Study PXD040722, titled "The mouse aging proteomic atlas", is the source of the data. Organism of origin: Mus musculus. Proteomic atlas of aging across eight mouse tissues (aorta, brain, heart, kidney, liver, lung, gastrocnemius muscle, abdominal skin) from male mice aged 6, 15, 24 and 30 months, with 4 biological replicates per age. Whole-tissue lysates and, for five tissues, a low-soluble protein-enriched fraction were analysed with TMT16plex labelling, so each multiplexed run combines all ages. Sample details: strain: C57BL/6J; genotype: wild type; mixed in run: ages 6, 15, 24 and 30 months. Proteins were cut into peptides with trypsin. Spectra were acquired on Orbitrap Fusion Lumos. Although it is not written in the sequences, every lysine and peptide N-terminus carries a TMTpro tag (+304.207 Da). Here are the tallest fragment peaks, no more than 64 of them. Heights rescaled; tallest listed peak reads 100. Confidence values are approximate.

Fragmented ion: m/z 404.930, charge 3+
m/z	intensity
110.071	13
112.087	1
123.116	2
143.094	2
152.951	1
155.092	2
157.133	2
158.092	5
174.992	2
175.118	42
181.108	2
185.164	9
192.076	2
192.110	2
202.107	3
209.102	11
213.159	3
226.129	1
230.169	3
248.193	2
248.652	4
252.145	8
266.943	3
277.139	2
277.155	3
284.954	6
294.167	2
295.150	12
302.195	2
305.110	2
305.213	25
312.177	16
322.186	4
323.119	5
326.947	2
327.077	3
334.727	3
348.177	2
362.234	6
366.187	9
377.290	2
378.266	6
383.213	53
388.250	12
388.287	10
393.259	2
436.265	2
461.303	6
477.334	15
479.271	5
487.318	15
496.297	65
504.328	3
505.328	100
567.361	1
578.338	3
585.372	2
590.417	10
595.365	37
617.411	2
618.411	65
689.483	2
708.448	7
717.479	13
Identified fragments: H immonium = 110.071, R-NH3 immonium = 112.087, y(1)-NH3 = 158.092, y(1) = 175.118, AH-CO internal = 181.108, VL-CO internal = 185.164, y(3)(2+) = 192.110, AH internal = 209.102, VL internal = 213.159, y(4)(2+) = 248.652, y(2)-H2O = 294.167, y(2)-NH3 = 295.150, tag ion = 305.213, y(2) = 312.177, IAH internal = 322.186, y(3)-NH3 = 366.187, a(1) = 378.266, y(3) = 383.213, a(2) = 477.334, y(4)-NH3 = 479.271, b(2)-H2O = 487.318, y(4) = 496.297, b(2) = 505.328, y(5)-NH3 = 578.338, a(3) = 590.417, y(5) = 595.365, b(3) = 618.411, a(4) = 689.483, y(6) = 708.448, b(4) = 717.479
Likeliest peptide: TVLVIAHR
How sure: 99%
Modifications: only the fixed ones; Explained intensity: 84%; Backbone bonds with an ion: 6 of 7; Protein's organism: Mus musculus; Measured neutral mass: 1211.768 Da; Stretches of unproven order: T1-V2